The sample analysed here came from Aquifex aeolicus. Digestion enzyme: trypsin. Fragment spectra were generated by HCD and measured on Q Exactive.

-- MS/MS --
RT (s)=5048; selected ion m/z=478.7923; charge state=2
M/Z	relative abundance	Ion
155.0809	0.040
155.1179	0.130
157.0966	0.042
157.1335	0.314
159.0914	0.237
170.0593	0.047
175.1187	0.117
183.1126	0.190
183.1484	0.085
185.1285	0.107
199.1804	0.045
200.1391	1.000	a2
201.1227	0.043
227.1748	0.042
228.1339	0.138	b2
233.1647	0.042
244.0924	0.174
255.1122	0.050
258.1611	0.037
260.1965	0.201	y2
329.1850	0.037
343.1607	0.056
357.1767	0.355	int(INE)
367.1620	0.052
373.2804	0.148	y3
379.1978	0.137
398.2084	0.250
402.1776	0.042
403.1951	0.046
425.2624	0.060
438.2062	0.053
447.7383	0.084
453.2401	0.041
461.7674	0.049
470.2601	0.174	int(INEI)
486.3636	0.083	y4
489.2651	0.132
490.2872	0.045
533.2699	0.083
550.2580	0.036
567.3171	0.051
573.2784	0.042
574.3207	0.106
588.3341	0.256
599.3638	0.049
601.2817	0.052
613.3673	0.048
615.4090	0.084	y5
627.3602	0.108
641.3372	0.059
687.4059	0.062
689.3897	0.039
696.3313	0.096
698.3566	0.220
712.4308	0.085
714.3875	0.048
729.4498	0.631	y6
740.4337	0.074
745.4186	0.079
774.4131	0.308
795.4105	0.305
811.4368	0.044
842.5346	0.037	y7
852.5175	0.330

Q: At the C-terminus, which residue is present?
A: Lysine, i.e. K.

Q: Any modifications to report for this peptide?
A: None.

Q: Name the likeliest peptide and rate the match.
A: NINEIILK
Confidence in the match: very high
Other candidates: none close

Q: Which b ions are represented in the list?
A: b2.

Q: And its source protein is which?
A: Phosphoglucomutase/phosphomannomutase (pmu, O66791), residues 348 to 355.

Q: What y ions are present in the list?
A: y2, y3, y4, y5, y6 and y7.

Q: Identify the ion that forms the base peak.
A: The signal at m/z 200.1391 corresponds to a2, namely the first 2 residues (NI), charge 1+, minus CO.